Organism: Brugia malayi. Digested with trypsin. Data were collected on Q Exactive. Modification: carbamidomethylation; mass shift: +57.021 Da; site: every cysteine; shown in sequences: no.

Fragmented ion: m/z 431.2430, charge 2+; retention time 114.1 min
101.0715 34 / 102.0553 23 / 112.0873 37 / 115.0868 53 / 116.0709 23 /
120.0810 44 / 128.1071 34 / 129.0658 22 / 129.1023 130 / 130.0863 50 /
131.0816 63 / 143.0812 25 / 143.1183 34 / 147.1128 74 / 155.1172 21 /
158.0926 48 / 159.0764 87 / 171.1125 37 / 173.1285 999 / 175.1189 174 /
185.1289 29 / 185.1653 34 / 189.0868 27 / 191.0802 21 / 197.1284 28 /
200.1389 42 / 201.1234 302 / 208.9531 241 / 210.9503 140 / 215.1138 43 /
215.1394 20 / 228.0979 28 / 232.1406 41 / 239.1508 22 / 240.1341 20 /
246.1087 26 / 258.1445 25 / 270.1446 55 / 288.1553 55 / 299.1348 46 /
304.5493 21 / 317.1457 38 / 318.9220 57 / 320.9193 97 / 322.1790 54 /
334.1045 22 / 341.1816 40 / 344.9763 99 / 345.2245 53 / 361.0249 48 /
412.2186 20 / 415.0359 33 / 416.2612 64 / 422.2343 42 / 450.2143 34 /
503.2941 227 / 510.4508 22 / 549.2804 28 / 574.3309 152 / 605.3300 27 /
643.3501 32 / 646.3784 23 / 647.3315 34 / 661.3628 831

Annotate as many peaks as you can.
175.12	y(1)+
232.14	y(2)+
345.22	y(3)+
416.26	y(4)+
503.29	y(5)+
574.33	y(6)+
661.36	y(7)+
201.12	b(2)+
288.16	b(3)+
158.09	y(1)-NH3+
215.11	y(2)-NH3+
643.35	y(7)-H2O+
322.18	y(7)-H2O++
270.14	b(3)-H2O+
341.18	b(4)-H2O+
173.13	a(2)+
422.23	prec-H2O++
131.08	internal SA-CO
143.12	internal LG-CO
159.08	internal SA
171.11	internal LG
185.13	internal AL
228.10	internal SAS-H2O
246.11	internal SAS
317.15	internal SASA
112.09	R-NH3 immonium

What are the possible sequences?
{"SLSASALGR": "99%"}

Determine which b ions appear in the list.
b2 and b3.

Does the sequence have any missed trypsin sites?
There are none.

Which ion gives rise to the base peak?
m/z 173.1285 is labelled a(2)+, which refers to the first 2 residues (SL), charge 1+, minus CO.

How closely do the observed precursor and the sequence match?
From the calculated m/z, 431.2431, an error of -0.2 ppm follows.